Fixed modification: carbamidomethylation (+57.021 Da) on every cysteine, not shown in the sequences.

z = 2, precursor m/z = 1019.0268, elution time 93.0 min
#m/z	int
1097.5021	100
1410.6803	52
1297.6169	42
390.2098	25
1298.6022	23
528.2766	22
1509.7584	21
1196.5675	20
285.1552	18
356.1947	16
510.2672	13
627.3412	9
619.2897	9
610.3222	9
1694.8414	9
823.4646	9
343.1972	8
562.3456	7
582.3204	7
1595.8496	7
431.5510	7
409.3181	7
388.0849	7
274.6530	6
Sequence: TAK[Acetyl]NAVITVPAYFNDSQR, strong, 90%
Elemental formula: C90H141N25O29 | Source protein: Stress-70 protein, mitochondrial (HSPA9, P38646) | Location: 185-202 | Measured neutral mass: 2036.039 Da | Peptide ends: one end was not made by the enzyme
Marked peaks:
- 390.2098: y3
- 1097.5021: y9
- 1196.5675: y10
- 1297.6169: y11
- 1410.6803: y12
- 1509.7584: y13
- 1694.8414: y15
- 343.1972: b3
- 528.2766: b5
- 627.3412: b6
- 510.2672: b5-H2O
- 610.3222: b6-NH3
- 823.4646: b8-H2O
- 285.1552: int(K[Acetyl]N)
- 356.1947: int(AK[Acetyl]N)

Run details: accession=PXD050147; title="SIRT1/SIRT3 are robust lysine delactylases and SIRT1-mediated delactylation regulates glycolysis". The analysed material came from Homo sapiens. Sample conditions: strain: HepG2; material: cells; health: hepatoblastoma; genotype: wild type; extract: lysine acetylation peptide enrichment (pan anti-Kac). The proteins underwent trypsin digestion. Instrument: Q Exactive HF, HCD.